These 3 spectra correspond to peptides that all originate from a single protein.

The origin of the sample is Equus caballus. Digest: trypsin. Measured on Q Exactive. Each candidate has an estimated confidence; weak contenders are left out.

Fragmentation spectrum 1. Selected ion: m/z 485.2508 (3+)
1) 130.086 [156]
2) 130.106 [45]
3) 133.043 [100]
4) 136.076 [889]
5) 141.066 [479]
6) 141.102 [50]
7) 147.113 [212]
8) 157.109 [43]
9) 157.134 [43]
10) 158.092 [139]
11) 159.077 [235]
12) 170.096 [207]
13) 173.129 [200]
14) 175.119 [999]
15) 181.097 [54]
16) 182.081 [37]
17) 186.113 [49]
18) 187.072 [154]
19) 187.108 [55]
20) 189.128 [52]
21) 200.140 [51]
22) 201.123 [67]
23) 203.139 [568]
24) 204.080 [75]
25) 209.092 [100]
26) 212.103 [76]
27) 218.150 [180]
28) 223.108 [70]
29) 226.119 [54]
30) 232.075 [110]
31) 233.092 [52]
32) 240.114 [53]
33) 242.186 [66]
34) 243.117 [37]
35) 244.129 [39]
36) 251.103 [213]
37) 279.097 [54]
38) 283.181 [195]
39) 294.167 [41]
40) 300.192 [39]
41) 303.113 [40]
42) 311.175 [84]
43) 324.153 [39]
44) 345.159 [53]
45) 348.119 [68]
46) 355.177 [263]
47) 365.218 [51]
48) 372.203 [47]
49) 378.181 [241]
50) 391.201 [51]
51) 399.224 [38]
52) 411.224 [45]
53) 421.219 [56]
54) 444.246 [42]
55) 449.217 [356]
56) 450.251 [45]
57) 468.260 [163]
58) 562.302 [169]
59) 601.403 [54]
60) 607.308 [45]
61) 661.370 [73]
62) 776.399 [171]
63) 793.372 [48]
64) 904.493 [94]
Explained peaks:
147.113 y1+ +K
218.150 y2+ +A
378.181 y3+ +C[Carbamidomethyl]
449.217 y4+ +A
562.302 y5+ +L
661.370 y6+ +V
776.399 y7+ +D
904.493 y8+ +K
187.072 b2+ +AD
793.372 b7+
130.086 y1-NH3+
200.140 y2-H2O+
201.123 y2-NH3+
159.077 a2+
303.113 int AC[Carbamidomethyl]A
345.159 int LAC[Carbamidomethyl]
399.224 int DVLA
444.246 int SLKD
133.043 imm C(cam)
136.076 imm Y
Peptide call: ADYSLKDVLAC[Carbamidomethyl]AK (confidence 99%)

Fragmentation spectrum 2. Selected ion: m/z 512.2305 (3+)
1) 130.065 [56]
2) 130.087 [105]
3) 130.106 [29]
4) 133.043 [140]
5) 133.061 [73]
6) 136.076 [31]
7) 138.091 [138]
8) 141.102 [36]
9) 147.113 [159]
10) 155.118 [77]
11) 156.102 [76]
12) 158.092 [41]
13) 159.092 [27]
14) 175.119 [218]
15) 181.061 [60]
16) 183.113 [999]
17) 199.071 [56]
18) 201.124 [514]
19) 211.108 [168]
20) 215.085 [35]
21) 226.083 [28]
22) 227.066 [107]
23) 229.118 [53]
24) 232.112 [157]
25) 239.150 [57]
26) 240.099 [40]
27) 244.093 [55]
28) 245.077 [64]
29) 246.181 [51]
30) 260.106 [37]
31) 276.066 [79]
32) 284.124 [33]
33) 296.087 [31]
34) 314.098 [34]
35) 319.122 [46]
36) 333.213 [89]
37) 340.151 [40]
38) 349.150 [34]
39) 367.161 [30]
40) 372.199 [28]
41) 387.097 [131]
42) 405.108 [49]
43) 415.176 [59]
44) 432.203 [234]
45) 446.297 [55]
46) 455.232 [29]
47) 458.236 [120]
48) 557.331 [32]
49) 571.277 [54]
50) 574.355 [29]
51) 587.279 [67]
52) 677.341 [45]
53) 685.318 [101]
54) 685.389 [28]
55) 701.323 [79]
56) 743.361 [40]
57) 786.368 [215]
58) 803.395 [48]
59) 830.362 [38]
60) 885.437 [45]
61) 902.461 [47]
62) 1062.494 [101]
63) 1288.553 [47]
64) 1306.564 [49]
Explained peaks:
175.119 y1+ +R
432.203 y3+ +PC[Carbamidomethyl]
803.395 y6+ +TNR
902.461 y7+ +V
1062.494 y8+ +C[Carbamidomethyl]
1306.564 y10+ +ED
229.118 b2+ +EV
158.092 y1-NH3+
415.176 y3-NH3+
571.277 y4-NH3+
685.318 y5-NH3+
786.368 y6-NH3+
885.437 y7-NH3+
1288.553 y10-H2O+
211.108 b2-H2O+
340.151 b3-H2O+
201.124 a2+
372.199 int TNR
387.097 int EDC[Carbamidomethyl]-H2O
405.108 int EDC[Carbamidomethyl]
133.043 imm C(cam)
Peptide call: EVEDC[Carbamidomethyl]VTNRPC[Carbamidomethyl]R (confidence 99%)
Likely interfering peptide: VRSDENEQQLSVK/3 at m/z 511.26, with y1+ 147.113, y2+ 246.181, y3+ 333.213, y4+ 446.297, b4+ 458.236, y5+ 574.355, b5+ 587.279, b6+ 701.323, b7+ 830.362

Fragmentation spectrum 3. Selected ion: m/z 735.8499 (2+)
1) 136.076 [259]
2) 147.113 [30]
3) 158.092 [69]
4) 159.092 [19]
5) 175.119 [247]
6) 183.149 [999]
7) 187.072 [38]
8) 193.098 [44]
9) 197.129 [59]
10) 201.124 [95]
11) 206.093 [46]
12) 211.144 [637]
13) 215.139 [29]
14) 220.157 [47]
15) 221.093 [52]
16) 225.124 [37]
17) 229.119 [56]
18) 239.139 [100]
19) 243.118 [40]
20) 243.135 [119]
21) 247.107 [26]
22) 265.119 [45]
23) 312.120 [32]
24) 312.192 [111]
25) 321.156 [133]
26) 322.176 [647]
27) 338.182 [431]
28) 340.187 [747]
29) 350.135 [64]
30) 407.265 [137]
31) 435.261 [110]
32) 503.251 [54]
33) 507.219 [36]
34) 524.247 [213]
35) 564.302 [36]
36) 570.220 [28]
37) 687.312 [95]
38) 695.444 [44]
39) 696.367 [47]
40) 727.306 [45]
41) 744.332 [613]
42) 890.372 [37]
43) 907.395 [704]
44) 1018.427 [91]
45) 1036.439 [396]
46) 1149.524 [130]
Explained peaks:
175.119 y1+ +R
338.182 y2+ +Y
524.247 y4+ +GE
687.312 y5+ +Y
744.332 y6+ +G
907.395 y7+ +Y
1036.439 y8+ +E
1149.524 y9+ +L
225.124 b2+ +[Gln->pyro-Glu]-QL
322.176 b3+ +P
435.261 b4+ +L
564.302 b5+ +E
158.092 y1-NH3+
321.156 y2-NH3+
507.219 y4-NH3+
727.306 y6-NH3+
890.372 y7-NH3+
1018.427 y8-H2O+
197.129 a2+
407.265 a4+
183.149 int LP-CO
187.072 int GE
193.098 int YG-CO
211.144 int LP
215.139 int LE-CO
221.093 int YG
243.135 int LE
340.187 int PLE
350.135 int EYG
503.251 int PLEY
136.076 imm Y
Peptide call: [Gln->pyro-Glu]-QLPLEYGYGEYR (confidence 99%)

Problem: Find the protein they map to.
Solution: Complement component C8 beta chain (C8B, A0A3Q2LBD1).

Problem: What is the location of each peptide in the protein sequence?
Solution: EVEDCVTNRPCR (106-117), QLPLEYGYGEYR (323-334), ADYSLKDVLACAK (368-380).

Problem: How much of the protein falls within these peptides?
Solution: 37 of 590 amino acid residues (6%).